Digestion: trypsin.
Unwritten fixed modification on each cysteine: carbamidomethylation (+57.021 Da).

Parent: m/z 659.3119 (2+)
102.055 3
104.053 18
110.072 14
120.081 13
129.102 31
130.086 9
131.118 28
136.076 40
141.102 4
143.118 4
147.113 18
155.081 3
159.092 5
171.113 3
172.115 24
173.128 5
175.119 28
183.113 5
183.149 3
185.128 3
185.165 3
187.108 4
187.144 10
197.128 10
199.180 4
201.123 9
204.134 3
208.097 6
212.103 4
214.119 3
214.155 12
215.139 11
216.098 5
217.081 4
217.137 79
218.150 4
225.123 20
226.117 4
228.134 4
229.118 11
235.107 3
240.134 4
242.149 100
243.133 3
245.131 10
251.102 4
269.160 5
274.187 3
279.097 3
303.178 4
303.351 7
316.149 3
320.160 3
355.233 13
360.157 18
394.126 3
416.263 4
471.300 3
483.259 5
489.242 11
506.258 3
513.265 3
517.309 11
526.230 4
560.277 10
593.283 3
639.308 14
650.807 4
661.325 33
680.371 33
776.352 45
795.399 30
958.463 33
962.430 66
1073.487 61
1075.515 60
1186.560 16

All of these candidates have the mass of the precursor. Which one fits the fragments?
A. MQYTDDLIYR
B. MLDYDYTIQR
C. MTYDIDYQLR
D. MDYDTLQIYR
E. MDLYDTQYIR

B, sequence MLDYDYTIQR. Matched b and y ions: 2 for A, 10 for B, 3 for C, 2 for D and 6 for E.

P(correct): 0.99
Peak annotations: Imm-M = 104.053, Imm-Y = 136.076, y1 = 175.119, a2 = 217.137, b2 = 245.131, y2 = 303.178, b3 = 360.157, internal DYD = 394.126, y3 = 416.263, internal YTIQ = 506.258, y4 = 517.309, y5 = 680.371, y6 = 795.399, y7 = 958.463, y8 = 1073.487
Likely interfering peptide: LQIWDTAGQER (2+, m/z 658.83): b2 = 242.149, b3 = 355.233, y4 = 489.242, y5 = 560.277, y6 = 661.325, y7 = 776.352, y8 = 962.430, y9 = 1075.515